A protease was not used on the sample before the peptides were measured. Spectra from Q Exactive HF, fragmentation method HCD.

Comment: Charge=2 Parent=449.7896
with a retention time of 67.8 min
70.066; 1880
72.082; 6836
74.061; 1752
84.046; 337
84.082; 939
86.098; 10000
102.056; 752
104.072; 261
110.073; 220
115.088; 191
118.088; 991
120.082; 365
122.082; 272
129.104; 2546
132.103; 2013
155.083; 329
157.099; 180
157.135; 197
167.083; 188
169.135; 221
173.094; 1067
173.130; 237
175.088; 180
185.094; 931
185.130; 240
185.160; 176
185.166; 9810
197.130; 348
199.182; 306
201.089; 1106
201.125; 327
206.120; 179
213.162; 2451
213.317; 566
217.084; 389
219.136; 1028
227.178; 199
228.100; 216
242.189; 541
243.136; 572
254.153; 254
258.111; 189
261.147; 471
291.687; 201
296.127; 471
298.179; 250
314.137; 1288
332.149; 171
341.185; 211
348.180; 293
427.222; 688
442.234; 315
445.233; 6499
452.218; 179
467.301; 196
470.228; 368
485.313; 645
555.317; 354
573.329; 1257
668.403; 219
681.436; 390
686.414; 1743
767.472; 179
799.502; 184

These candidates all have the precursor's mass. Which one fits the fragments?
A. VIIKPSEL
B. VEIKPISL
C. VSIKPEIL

Answer A: VIIKPSEL. How many b and y ions does each candidate match? 9 for A, 4 for B and 3 for C.

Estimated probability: 99%
Fragment matches: immonium L/I 86.098, a2 185.166, immonium V 72.082, y4 445.233, b2 213.162, y1 132.103, immonium P 70.066, y6 686.414, int(PSE) 314.137, y5 573.329, immonium K-NH3 84.082, int(PS) 185.094, immonium E 102.056, y4-H2O 427.222, y2-H2O 243.136, int(IK) 242.189, int(PSE-H2O) 296.127, y2 261.147, int(SE) 217.084, y5-H2O 555.317, immonium E-H2O 84.046, int(KPSE) 442.234, int(II-CO) 199.182, y3 348.180, y6-H2O 668.403, int(II) 227.178, int(PS-H2O) 167.083, y7 799.502, int(PS-CO) 157.099, b7 767.472